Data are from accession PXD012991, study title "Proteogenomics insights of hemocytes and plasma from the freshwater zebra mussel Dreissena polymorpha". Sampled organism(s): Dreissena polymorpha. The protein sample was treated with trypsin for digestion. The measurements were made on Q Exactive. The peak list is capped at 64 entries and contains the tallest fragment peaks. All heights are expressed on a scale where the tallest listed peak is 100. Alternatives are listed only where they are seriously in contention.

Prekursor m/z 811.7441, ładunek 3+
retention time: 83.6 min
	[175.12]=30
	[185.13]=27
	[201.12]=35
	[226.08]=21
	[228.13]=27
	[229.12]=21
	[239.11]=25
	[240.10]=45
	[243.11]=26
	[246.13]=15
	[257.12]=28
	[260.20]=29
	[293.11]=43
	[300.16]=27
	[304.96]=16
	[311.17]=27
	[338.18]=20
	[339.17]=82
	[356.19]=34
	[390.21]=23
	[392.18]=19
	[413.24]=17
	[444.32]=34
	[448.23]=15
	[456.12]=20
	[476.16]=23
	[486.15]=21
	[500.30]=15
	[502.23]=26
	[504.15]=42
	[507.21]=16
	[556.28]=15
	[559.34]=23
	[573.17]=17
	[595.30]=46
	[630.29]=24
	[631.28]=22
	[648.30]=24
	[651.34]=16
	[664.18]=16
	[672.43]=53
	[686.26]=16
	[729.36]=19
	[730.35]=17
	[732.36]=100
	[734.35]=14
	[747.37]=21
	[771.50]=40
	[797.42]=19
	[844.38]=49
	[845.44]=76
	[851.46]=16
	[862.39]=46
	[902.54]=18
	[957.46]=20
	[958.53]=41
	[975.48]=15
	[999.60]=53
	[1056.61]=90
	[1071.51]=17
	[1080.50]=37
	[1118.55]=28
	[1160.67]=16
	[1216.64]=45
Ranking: {"QQVYEVDLNQC(cam)GPMVLDALIK": "very high"}
PTMs: carbamidomethylation on C11; Chemical formula: C106H173N27O34S2; Share of listed intensity explained: 63%; Bond coverage: 15 of 20; Protein: Succinate dehydrogenase [ubiquinone] iron-sulfur subunit, mitochondrial (DPMN_124049, A0A9D4JRV0); Location: 55-75; Species: Dreissena polymorpha; Measured neutral mass: 2432.210 Da; Order taken from the database: Y4-E5, N9-Q10, A18-L19, I20-K21
Assignments:
	[175.12]=30 n/a
	[185.13]=27 internal-AL
	[201.12]=35 internal-EV-CO
	[226.08]=21 n/a
	[228.13]=27 internal-QV
	[229.12]=21 internal-EV
	[239.11]=25 b2-H2O
	[240.10]=45 b2-NH3
	[243.11]=26 internal-NQ
	[246.13]=15 n/a
	[257.12]=28 b2
	[260.20]=29 y2
	[293.11]=43 internal-YE
	[300.16]=27 internal-LDA
	[304.96]=16 n/a
	[311.17]=27 n/a
	[338.18]=20 b3-H2O
	[339.17]=82 b3-NH3
	[356.19]=34 b3
	[390.21]=23 n/a
	[392.18]=19 internal-VYE
	[413.24]=17 internal-LDAL
	[444.32]=34 y4
	[448.23]=15 n/a
	[456.12]=20 n/a
	[476.16]=23 n/a
	[486.15]=21 n/a
	[500.30]=15 y9 2+
	[502.23]=26 b4-NH3
	[504.15]=42 n/a
	[507.21]=16 internal-YEVD
	[556.28]=15 internal-PMVLD
	[559.34]=23 y5
	[573.17]=17 n/a
	[595.30]=46 n/a
	[630.29]=24 b5-H2O
	[631.28]=22 b5-NH3
	[648.30]=24 b5
	[651.34]=16 n/a
	[664.18]=16 n/a
	[672.43]=53 y6
	[686.26]=16 n/a
	[729.36]=19 b6-H2O
	[730.35]=17 b6-NH3
	[732.36]=100 n/a
	[734.35]=14 n/a
	[747.37]=21 b6
	[771.50]=40 y7
	[797.42]=19 n/a
	[844.38]=49 b7-H2O
	[845.44]=76 n/a
	[851.46]=16 n/a
	[862.39]=46 b7
	[902.54]=18 y8
	[957.46]=20 b8-H2O
	[958.53]=41 n/a
	[975.48]=15 b8
	[999.60]=53 y9
	[1056.61]=90 y10
	[1071.51]=17 b9-H2O
	[1080.50]=37 n/a
	[1118.55]=28 n/a
	[1160.67]=16 n/a
	[1216.64]=45 y11